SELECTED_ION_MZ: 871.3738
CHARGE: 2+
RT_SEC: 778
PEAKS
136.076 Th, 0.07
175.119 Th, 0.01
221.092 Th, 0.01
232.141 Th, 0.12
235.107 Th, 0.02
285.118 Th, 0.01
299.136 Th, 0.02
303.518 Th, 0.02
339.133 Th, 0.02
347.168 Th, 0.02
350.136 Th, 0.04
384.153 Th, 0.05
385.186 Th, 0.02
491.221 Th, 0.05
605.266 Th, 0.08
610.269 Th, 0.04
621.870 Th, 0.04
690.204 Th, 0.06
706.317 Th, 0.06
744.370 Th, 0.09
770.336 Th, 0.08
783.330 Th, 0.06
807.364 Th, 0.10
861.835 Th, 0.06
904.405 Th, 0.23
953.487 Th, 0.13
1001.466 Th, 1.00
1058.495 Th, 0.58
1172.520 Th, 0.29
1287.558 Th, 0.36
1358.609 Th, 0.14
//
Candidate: GYYADNGPPTTNSGN[Deamidated]GR [0.99]
Mods: deamidation on N15 | Chemical formula: C72H104N22O29 | Mass error: -0.5 ppm | Intensity explained: 84% | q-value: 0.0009 | Protein: Bacterial surface antigen (D15) domain-containing protein (CHLRE_03g175200v5, A8IE32) | Taxon: Chlamydomonas reinhardtii | Measured neutral mass: 1740.733 Da | Stretches of unproven order: G1-Y2, S13-G14
Fragment ions: Imm-Y (136.08), y(1) (175.12), b(2) (221.09), y(2) (232.14), int YA (235.11), y(3) (347.17), int YAD (350.14), b(3) (384.15), y(5) (491.22), y(6) (605.27), y(7) (706.32), y(8) (807.36), y(9) (904.41), y(10) (1001.47), y(11) (1058.50), y(12) (1172.52), y(13) (1287.56), y(14) (1358.61)

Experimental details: Biological source: Chlamydomonas reinhardtii. The sample: material: cells, membrane-enriched pellet; treatment: control (UV-B blocked); time: 16 h; medium: High Salt Medium. The digest was prepared with trypsin. Instrument for these spectra: Q Exactive HF.